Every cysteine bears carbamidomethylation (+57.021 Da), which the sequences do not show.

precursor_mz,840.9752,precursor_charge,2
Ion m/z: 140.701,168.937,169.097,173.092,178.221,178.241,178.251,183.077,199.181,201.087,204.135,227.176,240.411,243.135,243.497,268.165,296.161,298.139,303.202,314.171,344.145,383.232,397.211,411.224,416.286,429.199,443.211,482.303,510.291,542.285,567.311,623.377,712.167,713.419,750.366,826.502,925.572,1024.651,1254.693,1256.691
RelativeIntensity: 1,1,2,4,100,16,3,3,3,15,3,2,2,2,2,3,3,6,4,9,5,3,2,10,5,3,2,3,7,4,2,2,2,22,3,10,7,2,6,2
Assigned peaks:
m/z 204.135: y2
m/z 303.202: y3
m/z 416.286: y4
m/z 713.419: y7
m/z 826.502: y8
m/z 925.572: y9
m/z 1254.693: y12
m/z 201.087: b2
m/z 314.171: b3
m/z 542.285: b5
m/z 183.077: b2-H2O
m/z 296.161: b3-H2O
m/z 173.092: a2
m/z 298.139: PAE internal
m/z 344.145: LDD internal
m/z 411.224: LPAE internal
m/z 429.199: DDVV internal
m/z 443.211: LDDV internal
m/z 510.291: PAEIV internal
m/z 567.311: PAEIVG internal
First choice: EAILDDVVLPAEIVGK
Probability: 99%
Could also be: n/a
Elemental formula: C76H129N17O25; Theoretical neutral mass: 1679.9346 Da; Precursor error: +0.8 ppm; Share of listed intensity explained: 45%; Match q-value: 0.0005; Protein match: Small ribosomal subunit protein eS7z (RPS7A, Q9C514); Location: 124-139; Measured neutral mass: 1679.936 Da; Peptide ends: one end was not made by the enzyme; Stretches of unproven order: E1-A2, D6-V7, P10-E12, G15-K16

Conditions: Sample: Arabidopsis thaliana. The study asks whether the Arabidopsis histone chaperone ASF1 works with the HIRA (H3.3) or CAF-1 (H3.1) deposition pathway. Immunoprecipitation-mass spectrometry of tagged ASF1A and ASF1B from inflorescences identified interacting proteins, alongside genetic, chromatin and transcriptomic analyses of asf1 mutants. Experimental condition: strain: Col-0; method: IP-MS, 140 min gradient, Orbitrap. The digest was prepared with trypsin. Fragmentation type: HCD.